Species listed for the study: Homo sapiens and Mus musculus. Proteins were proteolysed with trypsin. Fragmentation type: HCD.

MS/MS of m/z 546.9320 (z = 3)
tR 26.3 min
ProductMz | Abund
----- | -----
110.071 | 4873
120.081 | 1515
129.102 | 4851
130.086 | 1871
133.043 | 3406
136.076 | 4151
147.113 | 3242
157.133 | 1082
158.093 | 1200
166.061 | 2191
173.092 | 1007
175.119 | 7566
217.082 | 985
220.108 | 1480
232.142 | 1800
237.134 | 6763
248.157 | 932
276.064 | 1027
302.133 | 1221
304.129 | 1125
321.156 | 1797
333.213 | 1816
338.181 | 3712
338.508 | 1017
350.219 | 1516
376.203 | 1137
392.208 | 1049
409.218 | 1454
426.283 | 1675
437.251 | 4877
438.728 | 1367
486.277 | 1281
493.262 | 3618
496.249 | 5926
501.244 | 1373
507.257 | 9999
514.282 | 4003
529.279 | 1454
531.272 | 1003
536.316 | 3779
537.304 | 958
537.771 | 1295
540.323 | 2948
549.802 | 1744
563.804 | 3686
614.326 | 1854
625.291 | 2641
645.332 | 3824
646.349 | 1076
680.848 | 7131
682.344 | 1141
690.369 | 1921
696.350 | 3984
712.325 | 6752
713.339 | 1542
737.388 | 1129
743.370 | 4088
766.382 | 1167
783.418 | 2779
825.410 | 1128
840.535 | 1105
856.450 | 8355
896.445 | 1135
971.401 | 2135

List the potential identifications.
VRGLNQDC(+57.02)C(+57.02)VVYR
Probability correct: 99%

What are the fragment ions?
b2-NH3^2: 120.081
Imm-C(cam): 133.043
Imm-Y: 136.076
y1-NH3: 158.093
y1: 175.119
y2-NH3: 321.156
y2: 338.181
b7^2: 392.208
b4: 426.283
y3: 437.251
y4: 536.316
b5: 540.323
y5: 696.350
b7-NH3: 766.382
b7: 783.418
y7: 971.401
Looks chimeric with: VHIEIGPDGR [z=2] - y2 232.142, b2 237.134, b3 350.219, y5 501.244, y6 614.326, y7 743.370, y8 856.450